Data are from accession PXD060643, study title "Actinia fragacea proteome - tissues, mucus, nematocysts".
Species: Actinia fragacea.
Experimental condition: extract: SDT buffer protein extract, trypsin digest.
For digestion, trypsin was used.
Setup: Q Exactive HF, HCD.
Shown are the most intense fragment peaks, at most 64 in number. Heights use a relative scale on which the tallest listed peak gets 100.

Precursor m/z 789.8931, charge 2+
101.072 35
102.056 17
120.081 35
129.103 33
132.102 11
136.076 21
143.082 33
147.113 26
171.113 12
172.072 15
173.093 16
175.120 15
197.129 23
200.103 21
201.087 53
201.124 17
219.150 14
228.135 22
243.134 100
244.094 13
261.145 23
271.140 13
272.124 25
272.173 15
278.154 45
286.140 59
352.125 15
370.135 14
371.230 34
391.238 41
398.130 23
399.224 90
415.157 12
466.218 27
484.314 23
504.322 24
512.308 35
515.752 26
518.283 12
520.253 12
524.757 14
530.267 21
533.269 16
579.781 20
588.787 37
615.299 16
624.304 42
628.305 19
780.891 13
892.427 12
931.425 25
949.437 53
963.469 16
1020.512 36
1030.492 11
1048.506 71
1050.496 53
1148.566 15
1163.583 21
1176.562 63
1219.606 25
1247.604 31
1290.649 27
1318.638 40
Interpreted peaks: 132.102 (y1); 261.145 (y2); 949.437 (b9); 1048.506 (b10); 524.757 (b10²⁺); 1176.562 (b11); 588.787 (b11²⁺); 1247.604 (b12); 624.304 (b12²⁺); 1318.638 (b13); 243.134 (y2-H2O); 931.425 (b9-H2O); 466.218 (b9-H2O²⁺); 1030.492 (b10-H2O); 515.752 (b10-H2O²⁺); 579.781 (b11-H2O²⁺); 219.150 (a2); 1020.512 (a10); 1148.566 (a11); 1219.606 (a12); 1290.649 (a13); 780.891 (p-H2O²⁺); 271.140 (internal QAA); 272.124 (internal AAE); 101.072 (imm Q); 102.056 (imm E); 120.081 (imm F)
Proposed sequence: VFDRDGTGTVQAAEL
Estimated confidence: 0.90
Not ruled out: -
Share of listed intensity explained: 47%; Backbone bonds with an ion: 6 of 14; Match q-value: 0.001; Termini: one end was not made by the enzyme; Stretches of unproven order: V1-T9